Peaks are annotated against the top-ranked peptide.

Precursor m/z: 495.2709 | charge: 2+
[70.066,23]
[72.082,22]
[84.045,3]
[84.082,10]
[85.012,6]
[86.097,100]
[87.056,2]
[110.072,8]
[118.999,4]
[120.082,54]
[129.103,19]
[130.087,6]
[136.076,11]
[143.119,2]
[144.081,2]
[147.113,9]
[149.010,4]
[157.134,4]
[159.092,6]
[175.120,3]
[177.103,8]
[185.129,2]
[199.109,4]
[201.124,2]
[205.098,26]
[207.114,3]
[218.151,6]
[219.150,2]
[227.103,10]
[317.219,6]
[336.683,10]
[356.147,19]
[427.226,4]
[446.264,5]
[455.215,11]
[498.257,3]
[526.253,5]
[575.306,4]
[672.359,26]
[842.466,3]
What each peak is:
* 147.11 = y1
* 218.15 = y2
* 317.22 = y3
* 446.26 = y4
* 575.31 = y5
* 672.36 = y6
* 336.68 = y6^2+
* 842.47 = y8
* 205.10 = b2
* 129.10 = y1-H2O
* 130.09 = y1-NH3
* 201.12 = y2-NH3
* 177.10 = a2
* 199.11 = int. PE-CO
* 227.10 = int. PE
* 356.15 = int. PEE
* 455.22 = int. PEEV
* 526.25 = int. PEEVA
* 70.07 = immonium P
* 72.08 = immonium V
* 84.05 = immonium E-H2O
* 84.08 = immonium K-NH3
* 86.10 = immonium L/I
* 120.08 = immonium F
Peptide: FGLPEEVAK
ID confidence: 0.99
Mods: none | Chemical formula: C46H72N10O14 | Backbone bonds with an ion: 8 of 8 | Source protein: 3-oxoacyl-[acyl-carrier-protein] reductase (fabG, Q1Q325) | Protein positions: 213-221 | Protein's organism: Kuenenia stuttgartiensis | Measured neutral mass: 988.527 Da

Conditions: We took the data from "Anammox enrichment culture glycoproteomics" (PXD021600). The study's record names Candidatus Kuenenia stuttgartensis and Candidatus Brocadia sapporoensis. Experimental condition: material: enrichment culture biomass. Proteolysis was carried out with trypsin. Precursors were fragmented using HCD; instrument: Q Exactive.